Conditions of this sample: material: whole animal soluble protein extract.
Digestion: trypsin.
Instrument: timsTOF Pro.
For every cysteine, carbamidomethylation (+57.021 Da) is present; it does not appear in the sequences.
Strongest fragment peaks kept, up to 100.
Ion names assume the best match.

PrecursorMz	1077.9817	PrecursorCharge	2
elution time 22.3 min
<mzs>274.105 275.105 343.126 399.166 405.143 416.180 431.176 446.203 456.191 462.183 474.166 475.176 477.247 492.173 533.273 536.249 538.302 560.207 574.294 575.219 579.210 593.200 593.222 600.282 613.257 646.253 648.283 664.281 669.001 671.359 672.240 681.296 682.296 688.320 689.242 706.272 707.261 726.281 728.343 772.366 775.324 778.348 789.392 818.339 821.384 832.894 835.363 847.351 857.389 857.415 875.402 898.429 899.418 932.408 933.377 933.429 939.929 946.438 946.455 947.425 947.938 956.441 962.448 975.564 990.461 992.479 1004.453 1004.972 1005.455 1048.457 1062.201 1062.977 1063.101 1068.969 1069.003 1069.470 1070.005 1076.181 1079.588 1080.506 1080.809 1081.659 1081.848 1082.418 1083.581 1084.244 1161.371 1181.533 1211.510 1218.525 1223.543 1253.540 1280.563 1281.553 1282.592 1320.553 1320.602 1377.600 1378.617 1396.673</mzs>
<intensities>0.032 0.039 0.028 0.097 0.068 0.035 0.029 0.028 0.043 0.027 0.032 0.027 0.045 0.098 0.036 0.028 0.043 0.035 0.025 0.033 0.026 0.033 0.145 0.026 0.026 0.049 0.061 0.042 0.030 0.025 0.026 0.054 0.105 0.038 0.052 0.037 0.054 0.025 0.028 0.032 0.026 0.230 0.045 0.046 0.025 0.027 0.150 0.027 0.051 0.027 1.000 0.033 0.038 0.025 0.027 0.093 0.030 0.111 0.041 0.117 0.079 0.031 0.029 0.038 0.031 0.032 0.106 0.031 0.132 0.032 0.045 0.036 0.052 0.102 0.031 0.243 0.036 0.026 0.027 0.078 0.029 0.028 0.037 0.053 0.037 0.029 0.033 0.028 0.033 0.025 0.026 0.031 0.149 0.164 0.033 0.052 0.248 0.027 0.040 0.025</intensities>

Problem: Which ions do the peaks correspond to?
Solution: 399.166 -> y3 | 456.191 -> y4 | 681.296 -> y7 | 778.348 -> y8 | 875.402 -> y9 | 946.438 -> y10 | 1223.543 -> y12 | 1320.602 -> y13 | 962.448 -> y18^2+ | 492.173 -> b5 | 593.222 -> b6 | 707.261 -> b7 | 835.363 -> b8 | 932.408 -> b9 | 1280.563 -> b12 | 1377.600 -> b13 | 664.281 -> y7-NH3 | 857.389 -> y9-H2O | 343.126 -> b4-H2O | 474.166 -> b5-H2O | 575.219 -> b6-H2O | 689.242 -> b7-H2O | 818.339 -> b8-NH3 | 1068.969 -> prec-H2O^2+ | 1069.470 -> prec-NH3^2+ | 274.105 -> int GSE | 405.143 -> int GSEM | 446.203 -> int PNYA | 477.247 -> int PPPGAG

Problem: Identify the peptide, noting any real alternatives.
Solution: {"SGSEMTNKPNYAPPPGAGQHD": "99%"}

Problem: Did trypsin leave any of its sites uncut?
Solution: None present.

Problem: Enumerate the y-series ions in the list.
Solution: y3, y4, y7, y8, y9, y10, y12, y13 and y18.

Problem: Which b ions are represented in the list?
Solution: b5, b6, b7, b8, b9, b12 and b13.

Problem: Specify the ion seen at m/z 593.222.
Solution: Peak m/z 593.222 -> b6: the first 6 residues (SGSEMT), charge 1+.